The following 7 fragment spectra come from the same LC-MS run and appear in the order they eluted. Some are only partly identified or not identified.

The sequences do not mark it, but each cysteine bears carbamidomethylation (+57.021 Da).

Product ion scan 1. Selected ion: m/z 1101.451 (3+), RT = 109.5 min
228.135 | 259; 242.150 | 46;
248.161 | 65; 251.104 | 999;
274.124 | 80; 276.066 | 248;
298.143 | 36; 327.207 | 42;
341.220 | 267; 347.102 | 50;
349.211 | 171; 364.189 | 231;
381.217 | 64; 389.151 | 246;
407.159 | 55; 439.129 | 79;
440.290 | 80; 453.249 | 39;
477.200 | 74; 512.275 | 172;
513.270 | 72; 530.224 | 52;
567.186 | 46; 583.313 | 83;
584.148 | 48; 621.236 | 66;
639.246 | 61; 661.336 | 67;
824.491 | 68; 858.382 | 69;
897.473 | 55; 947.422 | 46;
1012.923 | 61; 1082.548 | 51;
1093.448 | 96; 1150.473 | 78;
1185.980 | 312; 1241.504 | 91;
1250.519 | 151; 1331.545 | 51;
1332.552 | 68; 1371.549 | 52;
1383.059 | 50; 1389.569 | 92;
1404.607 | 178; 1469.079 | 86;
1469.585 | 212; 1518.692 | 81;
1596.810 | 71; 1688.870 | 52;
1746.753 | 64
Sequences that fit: {"SYLCDYQADCMFNDLSDESKCDAYTTK as its M+2 isotope": "98%"}
Theoretical neutral mass: 3299.3039 Da
Source protein: MAM and LDL-receptor class A domain-containing protein (NEMVEDRAFT_v1g239043, A7RL31)
Location: 2996-3022
Species: Nematostella vectensis
Order taken from the database: S1-Y2, C4-D5, Y6-Q7, D9-C10, N13-L15, S16-K20, C21-D22, T26-K27
Peak assignments:
228.135 | 259 unknown; 242.150 | 46 unknown;
248.161 | 65 y2; 251.104 | 999 b2;
274.124 | 80 internal-LC; 276.066 | 248 internal-CD;
298.143 | 36 unknown; 327.207 | 42 unknown;
341.220 | 267 unknown; 347.102 | 50 internal-ADC;
349.211 | 171 y3; 364.189 | 231 b3;
381.217 | 64 unknown; 389.151 | 246 internal-LCD;
407.159 | 55 internal-DYQ; 439.129 | 79 internal-CDY;
440.290 | 80 unknown; 453.249 | 39 unknown;
477.200 | 74 unknown; 512.275 | 172 y4;
513.270 | 72 unknown; 530.224 | 52 unknown;
567.186 | 46 internal-CDYQ; 583.313 | 83 y5;
584.148 | 48 unknown; 621.236 | 66 b5-H2O;
639.246 | 61 b5; 661.336 | 67 unknown;
824.491 | 68 unknown; 858.382 | 69 y7;
897.473 | 55 unknown; 947.422 | 46 y16^2+;
1012.923 | 61 y17^2+; 1082.548 | 51 unknown;
1093.448 | 96 unknown; 1150.473 | 78 y19^2+;
1185.980 | 312 y20^2+; 1241.504 | 91 y21-NH3^2+;
1250.519 | 151 unknown; 1331.545 | 51 y22^2+;
1332.552 | 68 unknown; 1371.549 | 52 unknown;
1383.059 | 50 unknown; 1389.569 | 92 unknown;
1404.607 | 178 y12; 1469.079 | 86 y24^2+;
1469.585 | 212 y24^2+ isotope; 1518.692 | 81 unknown;
1596.810 | 71 unknown; 1688.870 | 52 unknown;
1746.753 | 64 y15

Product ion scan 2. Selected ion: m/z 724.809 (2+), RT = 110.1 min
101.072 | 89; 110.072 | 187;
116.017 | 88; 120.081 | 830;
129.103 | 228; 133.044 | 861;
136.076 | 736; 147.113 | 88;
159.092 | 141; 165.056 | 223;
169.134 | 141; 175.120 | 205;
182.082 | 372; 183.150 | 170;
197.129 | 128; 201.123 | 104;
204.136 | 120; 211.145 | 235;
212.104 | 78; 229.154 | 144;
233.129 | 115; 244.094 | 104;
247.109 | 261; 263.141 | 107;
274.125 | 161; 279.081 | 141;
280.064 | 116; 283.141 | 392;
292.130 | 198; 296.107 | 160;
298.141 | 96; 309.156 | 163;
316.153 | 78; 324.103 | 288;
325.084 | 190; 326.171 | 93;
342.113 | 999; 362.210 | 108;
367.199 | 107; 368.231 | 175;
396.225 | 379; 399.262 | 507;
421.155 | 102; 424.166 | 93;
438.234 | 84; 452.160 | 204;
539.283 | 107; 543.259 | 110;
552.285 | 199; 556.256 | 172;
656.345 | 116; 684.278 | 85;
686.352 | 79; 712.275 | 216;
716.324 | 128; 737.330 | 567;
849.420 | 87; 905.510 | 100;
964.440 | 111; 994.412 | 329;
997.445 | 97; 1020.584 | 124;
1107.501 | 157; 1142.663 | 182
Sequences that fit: {"SGFCPYPGGAICY": "99%"}
Theoretical neutral mass: 1447.5901 Da
Termini: one end was not made by the enzyme
Order taken from the database: S1-F3, P5-Y6, P7-A10
Peak assignments:
101.072 | 89 unknown; 110.072 | 187 unknown;
116.017 | 88 unknown; 120.081 | 830 imm(F);
129.103 | 228 unknown; 133.044 | 861 imm(C(cam));
136.076 | 736 imm(Y); 147.113 | 88 unknown;
159.092 | 141 unknown; 165.056 | 223 unknown;
169.134 | 141 unknown; 175.120 | 205 unknown;
182.082 | 372 y1; 183.150 | 170 unknown;
197.129 | 128 unknown; 201.123 | 104 unknown;
204.136 | 120 unknown; 211.145 | 235 unknown;
212.104 | 78 internal-PGG; 229.154 | 144 unknown;
233.129 | 115 unknown; 244.094 | 104 unknown;
247.109 | 261 unknown; 263.141 | 107 unknown;
274.125 | 161 unknown; 279.081 | 141 unknown;
280.064 | 116 unknown; 283.141 | 392 internal-PGGA;
292.130 | 198 b3; 296.107 | 160 unknown;
298.141 | 96 unknown; 309.156 | 163 unknown;
316.153 | 78 unknown; 324.103 | 288 y2-H2O;
325.084 | 190 unknown; 326.171 | 93 unknown;
342.113 | 999 y2; 362.210 | 108 unknown;
367.199 | 107 unknown; 368.231 | 175 unknown;
396.225 | 379 internal-PGGAI; 399.262 | 507 unknown;
421.155 | 102 internal-CPY; 424.166 | 93 a4;
438.234 | 84 unknown; 452.160 | 204 b4;
539.283 | 107 unknown; 543.259 | 110 internal-PYPGGA;
552.285 | 199 unknown; 556.256 | 172 internal-PGGAIC;
656.345 | 116 unknown; 684.278 | 85 unknown;
686.352 | 79 unknown; 712.275 | 216 b6;
716.324 | 128 unknown; 737.330 | 567 y7;
849.420 | 87 unknown; 905.510 | 100 unknown;
964.440 | 111 unknown; 994.412 | 329 b10;
997.445 | 97 y9; 1020.584 | 124 unknown;
1107.501 | 157 b11; 1142.663 | 182 unknown

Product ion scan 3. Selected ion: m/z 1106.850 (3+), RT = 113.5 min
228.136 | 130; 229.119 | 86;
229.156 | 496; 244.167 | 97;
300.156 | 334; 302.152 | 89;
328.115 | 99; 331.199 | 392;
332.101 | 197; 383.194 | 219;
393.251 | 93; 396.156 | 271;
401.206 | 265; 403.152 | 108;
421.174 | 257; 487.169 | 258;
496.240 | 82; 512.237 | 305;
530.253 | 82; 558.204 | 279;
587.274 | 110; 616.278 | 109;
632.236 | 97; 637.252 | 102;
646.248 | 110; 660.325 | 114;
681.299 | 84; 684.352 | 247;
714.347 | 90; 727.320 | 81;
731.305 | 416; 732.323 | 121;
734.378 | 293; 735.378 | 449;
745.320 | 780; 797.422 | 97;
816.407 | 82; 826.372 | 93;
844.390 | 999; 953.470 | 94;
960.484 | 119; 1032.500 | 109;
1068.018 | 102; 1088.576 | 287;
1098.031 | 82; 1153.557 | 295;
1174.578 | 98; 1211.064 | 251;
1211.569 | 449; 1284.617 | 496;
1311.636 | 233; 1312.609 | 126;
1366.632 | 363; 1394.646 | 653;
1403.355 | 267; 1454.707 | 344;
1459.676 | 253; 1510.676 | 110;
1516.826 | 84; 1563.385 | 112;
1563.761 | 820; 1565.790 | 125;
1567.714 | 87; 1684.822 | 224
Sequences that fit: {"AIDTEGYFDGNAYAEYLLHDQDEKIDSPK as its M+1 isotope": "90%"}
Theoretical neutral mass: 3316.5048 Da
Source protein: Neurexin-4 (NEMVEDRAFT_v1g240263, A7RRW5)
Location: 51-79
Species: Nematostella vectensis
Order taken from the database: A1-D3, G10-N11, Y13-L18, D20-D26, P28-K29
Peak assignments:
228.136 | 130 unknown; 229.119 | 86 unknown;
229.156 | 496 unknown; 244.167 | 97 y2;
300.156 | 334 b3; 302.152 | 89 unknown;
328.115 | 99 unknown; 331.199 | 392 y3;
332.101 | 197 unknown; 383.194 | 219 b4-H2O;
393.251 | 93 unknown; 396.156 | 271 unknown;
401.206 | 265 b4; 403.152 | 108 unknown;
421.174 | 257 unknown; 487.169 | 258 unknown;
496.240 | 82 unknown; 512.237 | 305 b5-H2O;
530.253 | 82 b5; 558.204 | 279 unknown;
587.274 | 110 b6; 616.278 | 109 unknown;
632.236 | 97 unknown; 637.252 | 102 unknown;
646.248 | 110 unknown; 660.325 | 114 unknown;
681.299 | 84 unknown; 684.352 | 247 unknown;
714.347 | 90 unknown; 727.320 | 81 unknown;
731.305 | 416 unknown; 732.323 | 121 b7-H2O;
734.378 | 293 unknown; 735.378 | 449 unknown;
745.320 | 780 unknown; 797.422 | 97 unknown;
816.407 | 82 unknown; 826.372 | 93 unknown;
844.390 | 999 unknown; 953.470 | 94 unknown;
960.484 | 119 unknown; 1032.500 | 109 y17^2+;
1068.018 | 102 y18^2+; 1088.576 | 287 unknown;
1098.031 | 82 unknown; 1153.557 | 295 y20^2+;
1174.578 | 98 y10; 1211.064 | 251 y21^2+;
1211.569 | 449 y21^2+ isotope; 1284.617 | 496 y22^2+;
1311.636 | 233 y11; 1312.609 | 126 unknown;
1366.632 | 363 unknown; 1394.646 | 653 y24^2+;
1403.355 | 267 unknown; 1454.707 | 344 unknown;
1459.676 | 253 unknown; 1510.676 | 110 unknown;
1516.826 | 84 unknown; 1563.385 | 112 unknown;
1563.761 | 820 unknown; 1565.790 | 125 unknown;
1567.714 | 87 unknown; 1684.822 | 224 unknown

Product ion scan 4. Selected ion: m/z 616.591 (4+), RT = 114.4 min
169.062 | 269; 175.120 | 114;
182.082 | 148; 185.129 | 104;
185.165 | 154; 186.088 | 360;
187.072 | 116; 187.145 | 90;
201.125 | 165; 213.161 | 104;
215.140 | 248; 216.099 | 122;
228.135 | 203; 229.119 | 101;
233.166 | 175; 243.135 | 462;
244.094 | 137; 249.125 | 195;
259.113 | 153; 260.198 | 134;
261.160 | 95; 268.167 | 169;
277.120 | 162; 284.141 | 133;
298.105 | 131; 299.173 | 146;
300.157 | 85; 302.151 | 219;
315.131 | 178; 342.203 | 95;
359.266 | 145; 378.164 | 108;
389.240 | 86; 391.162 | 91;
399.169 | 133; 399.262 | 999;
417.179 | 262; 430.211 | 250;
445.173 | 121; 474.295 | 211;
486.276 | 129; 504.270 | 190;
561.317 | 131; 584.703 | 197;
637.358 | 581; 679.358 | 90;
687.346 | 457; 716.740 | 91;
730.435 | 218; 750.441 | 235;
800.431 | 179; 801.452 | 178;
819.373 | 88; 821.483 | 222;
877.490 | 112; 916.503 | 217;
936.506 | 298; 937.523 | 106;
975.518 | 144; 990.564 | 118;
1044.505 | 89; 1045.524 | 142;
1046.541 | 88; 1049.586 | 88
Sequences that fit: {"ANEFIEVGKKEPALDALYDVIK as its M+1 isotope": "90%"}
Theoretical neutral mass: 2461.3104 Da
Source protein: Eukaryotic translation initiation factor 3 subunit A (v1g190699, A7SK48)
Location: 15-36
Species: Nematostella vectensis
Order taken from the database: A1-N2, F4-A13, I21-K22
Peak assignments:
169.062 | 269 b2-NH3; 175.120 | 114 unknown;
182.082 | 148 unknown; 185.129 | 104 unknown;
185.165 | 154 unknown; 186.088 | 360 b2;
187.072 | 116 unknown; 187.145 | 90 unknown;
201.125 | 165 unknown; 213.161 | 104 unknown;
215.140 | 248 unknown; 216.099 | 122 unknown;
228.135 | 203 unknown; 229.119 | 101 unknown;
233.166 | 175 unknown; 243.135 | 462 unknown;
244.094 | 137 unknown; 249.125 | 195 unknown;
259.113 | 153 unknown; 260.198 | 134 y2;
261.160 | 95 unknown; 268.167 | 169 unknown;
277.120 | 162 unknown; 284.141 | 133 unknown;
298.105 | 131 b3-NH3; 299.173 | 146 unknown;
300.157 | 85 internal-ALD; 302.151 | 219 unknown;
315.131 | 178 b3; 342.203 | 95 internal-IEV;
359.266 | 145 y3; 378.164 | 108 unknown;
389.240 | 86 unknown; 391.162 | 91 internal-NEF;
399.169 | 133 unknown; 399.262 | 999 unknown;
417.179 | 262 unknown; 430.211 | 250 unknown;
445.173 | 121 b4-NH3; 474.295 | 211 y4;
486.276 | 129 unknown; 504.270 | 190 unknown;
561.317 | 131 unknown; 584.703 | 197 unknown;
637.358 | 581 y5; 679.358 | 90 unknown;
687.346 | 457 unknown; 716.740 | 91 y19^3+;
730.435 | 218 unknown; 750.441 | 235 y6;
800.431 | 179 unknown; 801.452 | 178 unknown;
819.373 | 88 unknown; 821.483 | 222 y7;
877.490 | 112 unknown; 916.503 | 217 unknown;
936.506 | 298 y8; 937.523 | 106 unknown;
975.518 | 144 unknown; 990.564 | 118 unknown;
1044.505 | 89 unknown; 1045.524 | 142 unknown;
1046.541 | 88 unknown; 1049.586 | 88 y9

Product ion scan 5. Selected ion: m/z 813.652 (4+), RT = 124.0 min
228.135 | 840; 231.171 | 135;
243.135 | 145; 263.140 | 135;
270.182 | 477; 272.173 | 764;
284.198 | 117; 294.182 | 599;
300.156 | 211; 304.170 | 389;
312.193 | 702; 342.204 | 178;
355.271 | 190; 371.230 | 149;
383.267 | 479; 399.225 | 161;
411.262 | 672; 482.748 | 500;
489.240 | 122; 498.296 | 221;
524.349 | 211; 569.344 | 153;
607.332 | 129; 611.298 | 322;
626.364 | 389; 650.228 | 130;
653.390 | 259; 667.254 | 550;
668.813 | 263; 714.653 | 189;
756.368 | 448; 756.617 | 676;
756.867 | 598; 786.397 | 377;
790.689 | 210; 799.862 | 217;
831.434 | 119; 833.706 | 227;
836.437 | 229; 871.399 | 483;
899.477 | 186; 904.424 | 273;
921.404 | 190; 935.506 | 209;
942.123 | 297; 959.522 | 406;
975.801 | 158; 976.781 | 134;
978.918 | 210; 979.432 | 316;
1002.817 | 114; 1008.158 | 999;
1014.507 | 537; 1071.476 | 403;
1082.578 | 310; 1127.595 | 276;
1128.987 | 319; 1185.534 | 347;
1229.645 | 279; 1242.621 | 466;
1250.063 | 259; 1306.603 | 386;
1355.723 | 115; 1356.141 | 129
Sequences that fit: {"NLPTLVLEIDGKDQDFDDAADIEDRFER as its M+2 isotope": "99%"}
Theoretical neutral mass: 3248.5473 Da
Source protein: GST C-terminal domain-containing protein (NEMVEDRAFT_v1g247826, A7SWL2)
Location: 66-93
Species: Nematostella vectensis
Order taken from the database: N1-L2, G11-K12, Q14-D15, F16-D17, A19-D21, I22-D24, R25-R28
Peak assignments:
228.135 | 840 b2; 231.171 | 135 unknown;
243.135 | 145 unknown; 263.140 | 135 unknown;
270.182 | 477 unknown; 272.173 | 764 unknown;
284.198 | 117 unknown; 294.182 | 599 internal-LPT-H2O;
300.156 | 211 internal-ADI; 304.170 | 389 y4^2+;
312.193 | 702 internal-LPT; 342.204 | 178 internal-VLE;
355.271 | 190 unknown; 371.230 | 149 unknown;
383.267 | 479 unknown; 399.225 | 161 unknown;
411.262 | 672 internal-PTLV; 482.748 | 500 y7^2+;
489.240 | 122 unknown; 498.296 | 221 unknown;
524.349 | 211 internal-PTLVL; 569.344 | 153 unknown;
607.332 | 129 y4; 611.298 | 322 y10^2+;
626.364 | 389 unknown; 650.228 | 130 unknown;
653.390 | 259 internal-PTLVLE; 667.254 | 550 unknown;
668.813 | 263 y11^2+; 714.653 | 189 y18^3+;
756.368 | 448 y26^4+; 756.617 | 676 y26^4+ isotope;
756.867 | 598 y26^4+ 2nd isotope; 786.397 | 377 unknown;
790.689 | 210 y20^3+; 799.862 | 217 y13^2+;
831.434 | 119 unknown; 833.706 | 227 y21^3+;
836.437 | 229 unknown; 871.399 | 483 y22^3+;
899.477 | 186 unknown; 904.424 | 273 y23^3+;
921.404 | 190 y15^2+; 935.506 | 209 unknown;
942.123 | 297 y24^3+; 959.522 | 406 unknown;
975.801 | 158 y25^3+; 976.781 | 134 unknown;
978.918 | 210 y16^2+; 979.432 | 316 unknown;
1002.817 | 114 unknown; 1008.158 | 999 y26^3+;
1014.507 | 537 unknown; 1071.476 | 403 y18^2+;
1082.578 | 310 unknown; 1127.595 | 276 unknown;
1128.987 | 319 y19^2+; 1185.534 | 347 y20^2+;
1229.645 | 279 unknown; 1242.621 | 466 unknown;
1250.063 | 259 y21^2+; 1306.603 | 386 y22^2+;
1355.723 | 115 unknown; 1356.141 | 129 y23^2+

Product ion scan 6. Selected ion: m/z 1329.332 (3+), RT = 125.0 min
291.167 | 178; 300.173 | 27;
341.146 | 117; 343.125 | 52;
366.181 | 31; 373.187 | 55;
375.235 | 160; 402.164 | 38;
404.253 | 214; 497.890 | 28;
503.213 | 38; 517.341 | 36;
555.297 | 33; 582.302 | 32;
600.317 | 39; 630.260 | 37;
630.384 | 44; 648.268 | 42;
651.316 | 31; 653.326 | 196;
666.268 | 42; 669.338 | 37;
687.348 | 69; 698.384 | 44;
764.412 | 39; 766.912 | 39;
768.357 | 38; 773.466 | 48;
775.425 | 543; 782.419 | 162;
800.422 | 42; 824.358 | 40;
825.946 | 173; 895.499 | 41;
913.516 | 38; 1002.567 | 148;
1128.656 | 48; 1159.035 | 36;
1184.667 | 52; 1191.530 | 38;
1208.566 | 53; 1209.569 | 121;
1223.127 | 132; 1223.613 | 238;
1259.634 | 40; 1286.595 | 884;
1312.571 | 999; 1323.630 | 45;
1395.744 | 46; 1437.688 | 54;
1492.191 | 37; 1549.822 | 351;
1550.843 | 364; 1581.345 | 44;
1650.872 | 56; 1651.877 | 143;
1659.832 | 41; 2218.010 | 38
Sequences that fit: {"TQGDTYSADTGPLYDHTIQLGVTPGPNGPGSIQQILSGK as its M+2 isotope": "60%", "TQGDTYSADTGPLYDHTIQ(deam)LGVTPGPNGPGSIQQILSGK as its M+1 isotope": "30%"}
A deamidated peptide is hard to tell from a heavier isotope of the unmodified one.
Source protein: Uncharacterized protein (NEMVEDRAFT_v1g198667, A7RL30)
Location: 1277-1315
Species: Nematostella vectensis
Peak assignments (first sequence):
291.167 | 178 y3; 300.173 | 27 unknown;
341.146 | 117 unknown; 343.125 | 52 unknown;
366.181 | 31 internal-PGPN; 373.187 | 55 unknown;
375.235 | 160 unknown; 402.164 | 38 b4;
404.253 | 214 y4; 497.890 | 28 unknown;
503.213 | 38 b5; 517.341 | 36 y5;
555.297 | 33 unknown; 582.302 | 32 unknown;
600.317 | 39 unknown; 630.260 | 37 unknown;
630.384 | 44 unknown; 648.268 | 42 b6-H2O;
651.316 | 31 unknown; 653.326 | 196 unknown;
666.268 | 42 b6; 669.338 | 37 unknown;
687.348 | 69 unknown; 698.384 | 44 y14^2+;
764.412 | 39 unknown; 766.912 | 39 y16-NH3^2+;
768.357 | 38 unknown; 773.466 | 48 y7;
775.425 | 543 y16^2+; 782.419 | 162 unknown;
800.422 | 42 unknown; 824.358 | 40 b8;
825.946 | 173 y17^2+; 895.499 | 41 unknown;
913.516 | 38 unknown; 1002.567 | 148 unknown;
1128.656 | 48 unknown; 1159.035 | 36 b22-NH3^2+;
1184.667 | 52 y12; 1191.530 | 38 unknown;
1208.566 | 53 unknown; 1209.569 | 121 b23-NH3^2+;
1223.127 | 132 unknown; 1223.613 | 238 unknown;
1259.634 | 40 unknown; 1286.595 | 884 b25-NH3^2+;
1312.571 | 999 unknown; 1323.630 | 45 unknown;
1395.744 | 46 y14; 1437.688 | 54 unknown;
1492.191 | 37 unknown; 1549.822 | 351 y16;
1550.843 | 364 unknown; 1581.345 | 44 unknown;
1650.872 | 56 y17; 1651.877 | 143 y17 isotope;
1659.832 | 41 y33^2+; 2218.010 | 38 b21-NH3

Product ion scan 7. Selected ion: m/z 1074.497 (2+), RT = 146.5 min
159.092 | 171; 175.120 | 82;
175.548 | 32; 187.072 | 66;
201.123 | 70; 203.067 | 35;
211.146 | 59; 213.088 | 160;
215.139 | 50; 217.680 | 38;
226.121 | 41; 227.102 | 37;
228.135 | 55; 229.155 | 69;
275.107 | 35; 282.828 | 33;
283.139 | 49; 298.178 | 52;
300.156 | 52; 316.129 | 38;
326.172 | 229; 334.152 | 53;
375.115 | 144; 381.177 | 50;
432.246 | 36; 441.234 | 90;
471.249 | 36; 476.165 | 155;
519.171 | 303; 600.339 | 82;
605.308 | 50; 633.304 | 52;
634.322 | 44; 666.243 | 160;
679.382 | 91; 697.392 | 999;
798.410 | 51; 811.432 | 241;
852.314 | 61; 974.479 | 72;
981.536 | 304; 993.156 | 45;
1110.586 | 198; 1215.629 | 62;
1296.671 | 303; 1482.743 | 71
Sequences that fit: {"(carb)-TSDGDFWWEGLNPPADGIK": "85%"}
Theoretical neutral mass: 2146.9596 Da
Source protein: phosphoenolpyruvate carboxykinase (GTP) (NEMVEDRAFT_v1g166171, A7S417)
Location: 359-377
Species: Nematostella vectensis
Order taken from the database: T1-D5, G10-L11, P14-A15, D16-K19
Peak assignments:
159.092 | 171 imm(W); 175.120 | 82 unknown;
175.548 | 32 unknown; 187.072 | 66 internal-EG;
201.123 | 70 unknown; 203.067 | 35 internal-SD;
211.146 | 59 unknown; 213.088 | 160 unknown;
215.139 | 50 unknown; 217.680 | 38 unknown;
226.121 | 41 unknown; 227.102 | 37 unknown;
228.135 | 55 internal-LN; 229.155 | 69 unknown;
275.107 | 35 unknown; 282.828 | 33 unknown;
283.139 | 49 unknown; 298.178 | 52 unknown;
300.156 | 52 internal-EGL; 316.129 | 38 internal-WE;
326.172 | 229 unknown; 334.152 | 53 unknown;
375.115 | 144 internal-SDGD; 381.177 | 50 internal-PPAD;
432.246 | 36 y4; 441.234 | 90 unknown;
471.249 | 36 unknown; 476.165 | 155 unknown;
519.171 | 303 b5; 600.339 | 82 y6;
605.308 | 50 unknown; 633.304 | 52 unknown;
634.322 | 44 unknown; 666.243 | 160 b6;
679.382 | 91 y7-H2O; 697.392 | 999 y7;
798.410 | 51 unknown; 811.432 | 241 y8;
852.314 | 61 b7; 974.479 | 72 unknown;
981.536 | 304 y10; 993.156 | 45 unknown;
1110.586 | 198 y11; 1215.629 | 62 unknown;
1296.671 | 303 y12; 1482.743 | 71 y13

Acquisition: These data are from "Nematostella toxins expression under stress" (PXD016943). Species: Nematostella vectensis. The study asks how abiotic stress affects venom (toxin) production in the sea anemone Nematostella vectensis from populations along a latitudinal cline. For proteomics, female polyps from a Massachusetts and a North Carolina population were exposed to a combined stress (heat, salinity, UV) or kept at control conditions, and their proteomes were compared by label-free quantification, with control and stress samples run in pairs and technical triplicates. Experimental condition: material: whole polyps (3 females pooled); strain: North Carolina population; treatment: control (20 °C, normal conditions). Proteins were subjected to digestion with trypsin. Fragment spectra were generated by HCD and measured on Q Exactive.